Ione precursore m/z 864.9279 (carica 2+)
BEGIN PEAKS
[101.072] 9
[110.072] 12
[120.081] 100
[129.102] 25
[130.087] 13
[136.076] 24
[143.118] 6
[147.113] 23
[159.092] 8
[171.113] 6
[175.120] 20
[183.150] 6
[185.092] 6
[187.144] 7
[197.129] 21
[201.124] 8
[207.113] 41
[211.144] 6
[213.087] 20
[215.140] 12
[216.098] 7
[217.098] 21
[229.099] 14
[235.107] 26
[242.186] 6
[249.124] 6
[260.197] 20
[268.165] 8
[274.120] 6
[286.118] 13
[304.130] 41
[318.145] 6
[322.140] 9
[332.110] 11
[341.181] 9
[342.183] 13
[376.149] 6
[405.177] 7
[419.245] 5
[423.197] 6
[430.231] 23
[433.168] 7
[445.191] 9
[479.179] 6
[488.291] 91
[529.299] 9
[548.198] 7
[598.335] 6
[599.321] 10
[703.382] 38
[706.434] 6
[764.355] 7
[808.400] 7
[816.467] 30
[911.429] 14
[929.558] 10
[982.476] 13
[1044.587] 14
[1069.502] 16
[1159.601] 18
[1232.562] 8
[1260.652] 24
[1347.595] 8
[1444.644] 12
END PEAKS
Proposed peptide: FSSFTDDIISQPMLK
Conf.: high, 99%
PTMs: none; Formula: C78H121N17O25S; Explained intensity: 63%; Protein's organism: Homo sapiens; Precursor neutral mass: 1727.841 Da
Ion assignments:
BEGIN PEAKS
[101.072] 9 immonium Q
[110.072] 12 none
[120.081] 100 immonium F
[129.102] 25 y1-H2O
[130.087] 13 y1-NH3
[136.076] 24 none
[143.118] 6 none
[147.113] 23 y1
[159.092] 8 none
[171.113] 6 none
[175.120] 20 none
[183.150] 6 none
[185.092] 6 none
[187.144] 7 none
[197.129] 21 none
[201.124] 8 internal IS
[207.113] 41 a2
[211.144] 6 none
[213.087] 20 none
[215.140] 12 none
[216.098] 7 internal SQ
[217.098] 21 b2-H2O
[229.099] 14 internal PM
[235.107] 26 b2
[242.186] 6 y2-H2O
[249.124] 6 internal FT
[260.197] 20 y2
[268.165] 8 none
[274.120] 6 none
[286.118] 13 none
[304.130] 41 b3-H2O
[318.145] 6 none
[322.140] 9 b3
[332.110] 11 internal TDD
[341.181] 9 none
[342.183] 13 internal PML
[376.149] 6 none
[405.177] 7 none
[419.245] 5 none
[423.197] 6 none
[430.231] 23 none
[433.168] 7 none
[445.191] 9 internal TDDI
[479.179] 6 internal FTDD
[488.291] 91 y4
[529.299] 9 none
[548.198] 7 none
[598.335] 6 none
[599.321] 10 y5-NH3
[703.382] 38 y6
[706.434] 6 none
[764.355] 7 none
[808.400] 7 none
[816.467] 30 y7
[911.429] 14 none
[929.558] 10 y8
[982.476] 13 none
[1044.587] 14 none
[1069.502] 16 none
[1159.601] 18 y10
[1232.562] 8 none
[1260.652] 24 y11
[1347.595] 8 none
[1444.644] 12 none
END PEAKS

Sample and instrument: Material from Homo sapiens was analysed. The sample: material: liver tissue; method: LC-MS/MS, Q Exactive HF. The spectra were recorded with HCD fragmentation.